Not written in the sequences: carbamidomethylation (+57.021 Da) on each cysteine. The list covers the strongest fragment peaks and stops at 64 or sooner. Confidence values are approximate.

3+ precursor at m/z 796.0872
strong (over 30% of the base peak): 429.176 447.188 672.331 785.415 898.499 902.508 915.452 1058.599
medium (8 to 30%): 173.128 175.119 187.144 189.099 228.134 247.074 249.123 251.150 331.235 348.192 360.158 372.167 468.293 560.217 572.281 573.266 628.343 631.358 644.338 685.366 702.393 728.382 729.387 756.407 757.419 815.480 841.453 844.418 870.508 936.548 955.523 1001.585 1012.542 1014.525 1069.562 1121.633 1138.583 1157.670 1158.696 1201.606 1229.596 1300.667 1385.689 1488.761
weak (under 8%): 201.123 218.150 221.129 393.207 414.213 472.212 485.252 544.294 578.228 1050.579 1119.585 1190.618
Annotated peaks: 218.15: y2+; 331.24: y3+; 468.29: y4+; 631.36: y5+; 702.39: y6+; 815.48: y7+; 902.51: y8+; 1001.59: y9+; 1058.60: y10+; 1157.67: y11+; 1488.76: y15+; 472.21: b4+; 573.27: b5+; 672.33: b6+; 785.42: b7+; 393.21: b7++; 898.50: b8+; 955.52: b9+; 1012.54: b10+; 1069.56: b11+; 1229.60: b12+; 1385.69: b14+; 201.12: y2-NH3+; 685.37: y6-NH3+; 1300.67: y12-NH3+; 644.34: a6+; 757.42: a7+; 870.51: a8+; 1201.61: a12+; 228.13: int. IGG; 251.15: int. HL; 348.19: int. LAY; 372.17: int. AYH; 414.21: int. YHL; 485.25: int. LAYH
ID: DRAETVIIGGGCVGVSLAYHLAK [0.99]
Mods: only the fixed ones
Chemical formula: C104H172N30O32S
Mass error: -3.2 ppm
Share of listed intensity explained: 64%
Bond coverage: 18 of 22
Measured neutral mass: 2385.240 Da
Stretches of unproven order: D1-E4, A22-K23

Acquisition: Organism: Mus musculus. Liver homogenized in phase-transfer surfactant, reduced (TCEP), alkylated (iodoacetamide), digested with trypsin and Lys-C, StageTip C18 desalted; optional light/heavy dimethyl labelling; nanoLC (EASY-nLC 1000, C18) with Q Exactive MS/MS. Peptides were generated by digestion with trypsin. MS used: Q Exactive.